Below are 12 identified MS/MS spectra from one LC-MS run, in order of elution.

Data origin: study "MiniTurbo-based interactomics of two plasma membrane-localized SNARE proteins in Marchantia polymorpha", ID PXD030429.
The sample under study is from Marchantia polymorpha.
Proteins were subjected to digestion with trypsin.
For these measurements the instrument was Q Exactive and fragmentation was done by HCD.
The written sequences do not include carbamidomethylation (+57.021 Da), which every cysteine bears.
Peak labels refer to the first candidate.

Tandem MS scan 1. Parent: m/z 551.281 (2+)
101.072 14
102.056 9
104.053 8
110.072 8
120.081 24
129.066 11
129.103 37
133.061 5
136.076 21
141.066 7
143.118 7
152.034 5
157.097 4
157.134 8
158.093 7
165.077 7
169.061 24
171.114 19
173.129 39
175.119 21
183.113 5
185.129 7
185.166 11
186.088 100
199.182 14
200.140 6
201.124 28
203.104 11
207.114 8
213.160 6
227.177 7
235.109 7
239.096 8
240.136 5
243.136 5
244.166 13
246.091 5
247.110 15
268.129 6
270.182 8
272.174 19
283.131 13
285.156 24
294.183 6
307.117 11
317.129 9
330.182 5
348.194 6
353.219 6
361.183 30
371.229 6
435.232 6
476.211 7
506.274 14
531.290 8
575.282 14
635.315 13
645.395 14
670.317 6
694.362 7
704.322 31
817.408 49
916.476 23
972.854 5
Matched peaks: 175.119 y1, 361.183 y3, 476.211 y4, 575.282 y5, 704.322 y6, 817.408 y7, 916.476 y8, 186.088 b2, 285.156 b3, 169.061 b2-NH3, 268.129 b3-NH3, 158.093 a2, 101.072 immonium Q, 102.056 immonium E
Candidates, best first:
  GQVLEVDGER: confident, 99%
PTMs: none
Calculated monoisotopic mass: 1100.5462 Da
Residues whose order the peaks leave open: G1-Q2, G8-E9

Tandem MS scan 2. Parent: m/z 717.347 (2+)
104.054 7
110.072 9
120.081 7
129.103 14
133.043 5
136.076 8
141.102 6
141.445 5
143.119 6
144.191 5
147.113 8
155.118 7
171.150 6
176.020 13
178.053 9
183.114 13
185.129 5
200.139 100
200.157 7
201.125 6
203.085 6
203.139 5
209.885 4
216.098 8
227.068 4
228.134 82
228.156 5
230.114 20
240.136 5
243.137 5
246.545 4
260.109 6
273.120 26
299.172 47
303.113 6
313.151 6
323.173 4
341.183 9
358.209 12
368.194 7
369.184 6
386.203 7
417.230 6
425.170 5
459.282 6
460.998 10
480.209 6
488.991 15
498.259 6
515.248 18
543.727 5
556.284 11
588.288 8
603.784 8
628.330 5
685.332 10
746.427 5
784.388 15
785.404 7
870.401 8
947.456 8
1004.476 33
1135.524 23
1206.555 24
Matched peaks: 147.113 y1, 556.284 y5, 685.332 y6, 784.388 y7, 947.456 y8, 1004.476 y9, 1135.524 y10, 1206.555 y11, 603.784 y11²⁺, 228.134 b2, 299.172 b3, 129.103 y1-H2O, 200.139 a2, 185.129 internal-IA, 203.085 internal-AM, 260.109 internal-AMG, 273.120 internal-TGN, 104.054 immonium M, 110.072 immonium H, 136.076 immonium Y
Candidates, best first:
  NIAMGYVETGNHK: confident, 99%
PTMs: none
Calculated monoisotopic mass: 1432.6769 Da
Protein: Aminomethyltransferase, mitochondrial (AXG93_1474s1190, A0A176WBQ4)
Position in protein: 791-803
Residues whose order the peaks leave open: N1-I2, T9-H12

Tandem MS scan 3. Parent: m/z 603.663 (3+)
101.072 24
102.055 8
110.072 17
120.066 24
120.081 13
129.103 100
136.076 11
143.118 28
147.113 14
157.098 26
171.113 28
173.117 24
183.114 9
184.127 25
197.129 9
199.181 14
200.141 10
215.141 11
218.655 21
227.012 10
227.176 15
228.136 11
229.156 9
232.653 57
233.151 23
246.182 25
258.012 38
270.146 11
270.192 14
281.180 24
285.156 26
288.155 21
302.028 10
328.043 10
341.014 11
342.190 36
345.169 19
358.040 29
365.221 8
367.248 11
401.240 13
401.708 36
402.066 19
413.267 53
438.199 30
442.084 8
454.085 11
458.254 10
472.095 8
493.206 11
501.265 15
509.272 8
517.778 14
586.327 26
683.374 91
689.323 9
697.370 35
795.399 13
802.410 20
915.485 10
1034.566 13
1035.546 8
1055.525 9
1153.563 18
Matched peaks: 147.113 y1, 246.182 y2, 683.374 y6, 342.190 y6²⁺, 157.098 b2, 285.156 b3, 229.156 y2-NH3, 129.103 a2, 438.199 internal-PPQD, 101.072 immonium Q, 102.055 immonium E
Candidates, best first:
  GVQVEIKTDGVPPQDVK: fairly confident, 90%
PTMs: none
Calculated monoisotopic mass: 1807.9680 Da
Residues whose order the peaks leave open: G1-V2, V4-V11, P12-D15

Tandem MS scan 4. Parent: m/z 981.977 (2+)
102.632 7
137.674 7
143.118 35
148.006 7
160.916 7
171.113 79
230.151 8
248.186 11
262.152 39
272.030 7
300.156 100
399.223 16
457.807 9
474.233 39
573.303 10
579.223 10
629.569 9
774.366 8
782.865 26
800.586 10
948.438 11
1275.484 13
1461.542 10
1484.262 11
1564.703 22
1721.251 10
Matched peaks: 262.152 y2, 474.233 y4, 573.303 y5, 1564.703 y15, 782.865 y15²⁺, 171.113 b2, 300.156 b3, 399.223 b4, 774.366 y15-NH3²⁺, 143.118 a2
Candidates, best first:
  AVEVPAASQYSTGEVPDSR: fairly confident, 90%
PTMs: none
Calculated monoisotopic mass: 1961.9330 Da
Residues whose order the peaks leave open: A1-V2, P5-E14, P16-D17, S18-R19

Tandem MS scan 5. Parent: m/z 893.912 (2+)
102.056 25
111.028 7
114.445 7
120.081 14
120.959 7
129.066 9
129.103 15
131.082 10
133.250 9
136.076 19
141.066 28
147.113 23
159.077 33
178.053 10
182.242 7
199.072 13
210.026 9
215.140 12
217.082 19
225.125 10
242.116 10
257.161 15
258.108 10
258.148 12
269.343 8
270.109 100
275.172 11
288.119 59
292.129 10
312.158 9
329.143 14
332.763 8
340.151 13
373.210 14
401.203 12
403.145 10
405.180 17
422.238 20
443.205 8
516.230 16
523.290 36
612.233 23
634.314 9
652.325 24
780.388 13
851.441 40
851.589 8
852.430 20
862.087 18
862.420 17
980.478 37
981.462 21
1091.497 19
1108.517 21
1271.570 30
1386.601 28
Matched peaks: 147.113 y1, 275.172 y2, 422.238 y3, 523.290 y4, 652.325 y5, 780.388 y6, 851.441 y7, 980.478 y8, 1108.517 y9, 1271.570 y10, 1386.601 y11, 159.077 b2, 288.119 b3, 401.203 b4, 516.230 b5, 129.103 y1-H2O, 257.161 y2-H2O, 258.148 y2-NH3, 634.314 y5-H2O, 1091.497 y9-NH3, 141.066 b2-H2O, 270.109 b3-H2O, 131.082 a2, 373.210 a4, 199.072 internal-SE-H2O, 217.082 internal-SE, 258.108 internal-QE, 292.129 internal-YQ, 329.143 internal-QEA, 102.056 immonium E, 120.081 immonium F, 136.076 immonium Y
Candidates, best first:
  ASEIDYQEAQETFQK: confident, 99%
PTMs: none
Calculated monoisotopic mass: 1785.8057 Da
Protein: ATP synthase epsilon chain, chloroplastic (atpE, P06285)
Position in protein: 83-97
Residues whose order the peaks leave open: A1-S2

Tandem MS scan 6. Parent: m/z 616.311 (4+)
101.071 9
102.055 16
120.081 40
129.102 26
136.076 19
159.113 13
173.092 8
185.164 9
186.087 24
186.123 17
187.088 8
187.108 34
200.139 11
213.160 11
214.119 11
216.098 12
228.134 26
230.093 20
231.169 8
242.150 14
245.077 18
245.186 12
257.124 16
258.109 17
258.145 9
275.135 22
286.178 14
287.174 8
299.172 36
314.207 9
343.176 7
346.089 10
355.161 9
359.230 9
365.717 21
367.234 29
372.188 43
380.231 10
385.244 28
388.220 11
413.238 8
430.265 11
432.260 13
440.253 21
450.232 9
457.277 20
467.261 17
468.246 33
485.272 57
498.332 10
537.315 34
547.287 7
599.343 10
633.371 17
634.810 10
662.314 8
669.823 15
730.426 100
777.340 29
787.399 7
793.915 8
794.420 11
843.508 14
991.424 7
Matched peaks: 633.371 y6, 730.426 y7, 365.717 y7²⁺, 843.508 y8, 793.915 y16²⁺, 186.123 b2, 432.260 b4, 547.287 b5, 662.314 b6, 777.340 b7, 129.102 y1-H2O, 214.119 internal-GGV, 216.098 internal-TGG, 346.089 internal-DDD, 367.234 internal-GVIP, 380.231 internal-PPGK, 102.055 immonium E, 120.081 immonium F, 794.420 y16²⁺ iso1
Candidates, best first:
  GKFVDDDVDEANTGGVIPPGKGFK: fairly confident, 90%
PTMs: none
Calculated monoisotopic mass: 2461.2125 Da
Protein: Uncharacterized protein (AXG93_424s1050, A0A176WDR9)
Position in protein: 168-191
Residues whose order the peaks leave open: G1-K2, F3-V4, D9-V16, P19-K24

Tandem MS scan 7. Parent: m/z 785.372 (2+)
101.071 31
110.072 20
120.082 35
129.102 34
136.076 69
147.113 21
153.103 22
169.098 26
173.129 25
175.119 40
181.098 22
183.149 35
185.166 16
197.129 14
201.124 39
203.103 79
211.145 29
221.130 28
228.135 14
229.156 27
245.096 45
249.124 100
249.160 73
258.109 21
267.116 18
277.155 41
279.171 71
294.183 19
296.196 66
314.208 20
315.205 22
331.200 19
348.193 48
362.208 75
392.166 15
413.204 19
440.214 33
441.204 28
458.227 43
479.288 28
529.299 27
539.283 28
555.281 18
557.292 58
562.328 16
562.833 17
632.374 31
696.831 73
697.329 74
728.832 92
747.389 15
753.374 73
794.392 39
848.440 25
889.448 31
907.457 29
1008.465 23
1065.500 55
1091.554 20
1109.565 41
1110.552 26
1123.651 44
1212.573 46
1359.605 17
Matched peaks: 175.119 y1, 632.374 y6, 848.440 y8, 1065.500 y10, 1212.573 y11, 1359.605 y12, 728.832 y13²⁺, 211.145 b2, 696.831 y13-CH4SO²⁺, 294.183 b3-CH4SO, 183.149 a2, 753.374 parent-CH4SO²⁺, 120.082 immonium F, 697.329 y13-CH4SO²⁺ iso1
Candidates, best first:
  LPM(ox)FGCTDSASVLR: confident, 99%
PTMs: oxidation on M3
Calculated monoisotopic mass: 1568.7327 Da
Residues whose order the peaks leave open: G5-C6, T7-D8, S9-L13

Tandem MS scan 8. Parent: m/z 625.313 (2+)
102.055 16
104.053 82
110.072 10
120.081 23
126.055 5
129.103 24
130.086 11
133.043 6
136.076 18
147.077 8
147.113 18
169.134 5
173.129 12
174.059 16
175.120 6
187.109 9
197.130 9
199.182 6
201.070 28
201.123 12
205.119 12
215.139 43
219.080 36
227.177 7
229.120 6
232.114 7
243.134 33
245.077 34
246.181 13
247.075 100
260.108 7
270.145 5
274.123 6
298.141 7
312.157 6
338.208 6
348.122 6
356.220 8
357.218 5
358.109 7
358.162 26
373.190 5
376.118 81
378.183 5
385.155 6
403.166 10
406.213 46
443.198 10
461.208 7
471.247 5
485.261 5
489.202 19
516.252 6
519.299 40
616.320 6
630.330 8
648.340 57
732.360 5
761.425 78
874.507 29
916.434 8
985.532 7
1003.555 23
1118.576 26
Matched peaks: 147.113 y1, 246.181 y2, 406.213 y3, 519.299 y4, 648.340 y5, 761.425 y6, 874.507 y7, 1003.555 y8, 1118.576 y9, 247.075 b2, 376.118 b3, 489.202 b4, 129.103 y1-H2O, 130.086 y1-NH3, 630.330 y5-H2O, 985.532 y8-H2O, 358.109 b3-H2O, 219.080 a2, 348.122 a3, 461.208 a4, 199.182 internal-LL-CO, 215.139 internal-EL-CO, 227.177 internal-LL, 232.114 internal-CV-CO, 243.134 internal-EL, 245.077 internal-DE, 260.108 internal-CV, 274.123 internal-IC, 338.208 internal-ELL-H2O, 356.220 internal-ELL, 358.162 internal-DEL, 373.190 internal-ICV, 385.155 internal-EIC-H2O, 403.166 internal-EIC, 471.247 internal-DELL, 485.261 internal-ELLE, 516.252 internal-LEIC, 102.055 immonium E, 104.053 immonium M, 133.043 immonium C(cam)
Candidates, best first:
  MDELLEICVK: confident, 99%
PTMs: only the fixed ones
Calculated monoisotopic mass: 1248.6094 Da
Protein: Kinesin motor domain-containing protein (AXG93_4413s1040, A0A176W369)
Position in protein: 814-823
Residues whose order the peaks leave open: none

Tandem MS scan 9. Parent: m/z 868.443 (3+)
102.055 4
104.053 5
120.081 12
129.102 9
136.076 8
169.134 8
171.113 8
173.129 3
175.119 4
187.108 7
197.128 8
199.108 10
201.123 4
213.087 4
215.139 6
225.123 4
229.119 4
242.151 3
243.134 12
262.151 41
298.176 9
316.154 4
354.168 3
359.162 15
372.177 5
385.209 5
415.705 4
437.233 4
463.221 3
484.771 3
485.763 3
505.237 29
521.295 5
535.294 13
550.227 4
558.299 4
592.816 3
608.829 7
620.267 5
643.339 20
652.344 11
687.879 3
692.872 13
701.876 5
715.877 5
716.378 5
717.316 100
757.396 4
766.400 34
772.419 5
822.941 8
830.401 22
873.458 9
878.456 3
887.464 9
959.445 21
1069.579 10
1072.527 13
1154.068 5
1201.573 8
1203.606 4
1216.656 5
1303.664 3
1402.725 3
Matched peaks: 175.119 y1, 262.151 y2, 505.237 y5, 620.267 y6, 717.316 y7, 359.162 y7²⁺, 830.401 y8, 415.705 y8²⁺, 959.445 y9, 1072.527 y10, 1201.573 y11, 199.108 b2, 298.176 b3, 385.209 b4, 873.458 b8, 437.233 b8²⁺, 485.763 b9²⁺, 1069.579 b10, 535.294 b10²⁺, 1216.656 b11, 608.829 b11²⁺, 652.344 b12²⁺, 701.876 b13²⁺, 766.400 b14²⁺, 822.941 b15²⁺, 887.464 b16²⁺, 643.339 b12-H2O²⁺, 692.872 b13-H2O²⁺, 757.396 b14-H2O²⁺, 878.456 b16-H2O²⁺, 171.113 a2, 169.134 internal-PV-CO, 187.108 internal-VS, 197.128 internal-PV, 201.123 internal-VE-CO, 213.087 internal-PD, 215.139 internal-EL-CO, 225.123 internal-EL-H2O, 229.119 internal-VE, 243.134 internal-EL, 354.168 internal-ELE-H2O, 372.177 internal-ELE, 463.221 internal-FSVE, 102.055 immonium E, 120.081 immonium F
Candidates, best first:
  TPVSGFRQPVFSVELEIPDAGDSR: confident, 99%
PTMs: none
Calculated monoisotopic mass: 2602.3027 Da
Residues whose order the peaks leave open: T1-P2, G5-Q8, A20-D22

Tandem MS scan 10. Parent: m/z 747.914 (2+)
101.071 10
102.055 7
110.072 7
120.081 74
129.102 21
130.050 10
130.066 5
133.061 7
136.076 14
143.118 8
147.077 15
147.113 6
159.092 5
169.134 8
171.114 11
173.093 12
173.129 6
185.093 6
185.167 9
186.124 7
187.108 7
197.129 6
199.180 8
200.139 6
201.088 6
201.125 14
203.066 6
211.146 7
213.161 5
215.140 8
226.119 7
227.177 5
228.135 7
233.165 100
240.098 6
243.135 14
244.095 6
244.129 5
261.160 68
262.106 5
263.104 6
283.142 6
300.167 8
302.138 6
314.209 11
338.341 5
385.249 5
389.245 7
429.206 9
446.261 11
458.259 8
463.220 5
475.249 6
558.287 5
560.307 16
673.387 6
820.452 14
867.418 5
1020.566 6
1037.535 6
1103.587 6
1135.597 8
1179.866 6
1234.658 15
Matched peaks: 389.245 y3, 446.261 y4, 560.307 y5, 673.387 y6, 820.452 y7, 1020.566 y9, 1135.597 y10, 1234.658 y11, 261.160 b2, 475.249 b4, 243.135 y2-H2O, 233.165 a2, 173.129 internal-SI-CO, 185.167 internal-IV-CO, 186.124 internal-GK, 200.139 internal-LN-CO, 201.125 internal-SI, 203.066 internal-DS, 213.161 internal-IV, 228.135 internal-LN, 300.167 internal-NGK, 429.206 internal-NGKE, 463.220 internal-DSIF, 102.055 immonium E, 120.081 immonium F
Candidates, best first:
  FIVDSIFLNGKEI: confident, 99%
PTMs: none
Calculated monoisotopic mass: 1493.8130 Da
Protein: Large ribosomal subunit protein bL21c (rpl21, P06387)
Position in protein: 104-116
Residues whose order the peaks leave open: F1-I2, S5-I6, K11-I13

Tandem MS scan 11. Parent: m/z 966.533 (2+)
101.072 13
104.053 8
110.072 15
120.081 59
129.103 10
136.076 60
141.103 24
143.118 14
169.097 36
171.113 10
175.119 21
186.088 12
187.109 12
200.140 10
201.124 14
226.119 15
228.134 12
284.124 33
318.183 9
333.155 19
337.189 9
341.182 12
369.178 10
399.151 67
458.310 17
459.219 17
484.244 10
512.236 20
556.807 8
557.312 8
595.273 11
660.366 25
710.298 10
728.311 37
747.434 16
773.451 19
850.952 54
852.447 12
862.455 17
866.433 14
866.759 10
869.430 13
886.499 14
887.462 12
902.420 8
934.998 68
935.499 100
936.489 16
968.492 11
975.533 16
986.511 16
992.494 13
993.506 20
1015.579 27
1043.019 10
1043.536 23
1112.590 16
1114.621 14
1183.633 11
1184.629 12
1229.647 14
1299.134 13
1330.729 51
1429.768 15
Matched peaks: 175.119 y1, 458.310 y4, 660.366 y6, 773.451 y7, 1015.579 y9, 1330.729 y12, 1429.768 y13, 171.113 b2, 318.183 b3, 143.118 a2, 333.155 internal-FGQ, 101.072 immonium Q, 120.081 immonium F
Candidates, best first:
  GLFGQVTDVEILSDGIIR: fairly confident, 90%
PTMs: none
Calculated monoisotopic mass: 1931.0364 Da
Residues whose order the peaks leave open: G1-L2, G4-Q5, T7-V9, E10-I11, S13-D14, G15-I17

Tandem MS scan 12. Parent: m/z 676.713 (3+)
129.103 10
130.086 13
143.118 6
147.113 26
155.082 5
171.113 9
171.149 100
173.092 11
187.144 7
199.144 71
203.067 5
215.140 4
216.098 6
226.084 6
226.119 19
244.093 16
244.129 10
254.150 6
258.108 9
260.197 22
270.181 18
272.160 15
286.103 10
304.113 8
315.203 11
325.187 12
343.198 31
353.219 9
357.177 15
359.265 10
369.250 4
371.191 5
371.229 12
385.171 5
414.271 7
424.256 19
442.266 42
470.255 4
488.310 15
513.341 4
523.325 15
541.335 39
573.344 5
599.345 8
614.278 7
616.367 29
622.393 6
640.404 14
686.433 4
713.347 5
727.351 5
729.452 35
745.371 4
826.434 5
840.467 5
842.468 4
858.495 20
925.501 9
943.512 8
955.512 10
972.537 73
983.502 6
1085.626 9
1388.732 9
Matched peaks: 147.113 y1, 260.197 y2, 359.265 y3, 488.310 y4, 616.367 y5, 729.452 y6, 858.495 y7, 972.537 y8, 1085.626 y9, 1388.732 y12, 199.144 b2, 270.181 b3, 371.229 b4, 442.266 b5, 541.335 b6, 640.404 b7, 842.468 b9, 943.512 b10, 129.103 y1-H2O, 130.086 y1-NH3, 599.345 y5-NH3, 955.512 y8-NH3, 353.219 b4-H2O, 424.256 b5-H2O, 523.325 b6-H2O, 622.393 b7-H2O, 925.501 b10-H2O, 171.149 a2, 414.271 a5, 513.341 a6, 143.118 internal-VA-CO, 155.082 internal-AT-H2O, 171.113 internal-VA, 173.092 internal-AT, 187.144 internal-TI-CO, 203.067 internal-SD, 215.140 internal-TI, 216.098 internal-NE-CO, 226.084 internal-NE-H2O, 226.119 internal-ATA-H2O, 244.093 internal-NE, 244.129 internal-ATA, 254.150 internal-VAT-H2O, 258.108 internal-QE, 272.160 internal-VAT, 286.103 internal-SDT-H2O, 304.113 internal-SDT, 343.198 internal-VATA, 357.177 internal-INE, 371.191 internal-EIQ
Candidates, best first:
  VVATAVVSDTINEIQEVLK: confident, 99%
PTMs: none
Calculated monoisotopic mass: 2027.1150 Da
Residues whose order the peaks leave open: S8-D9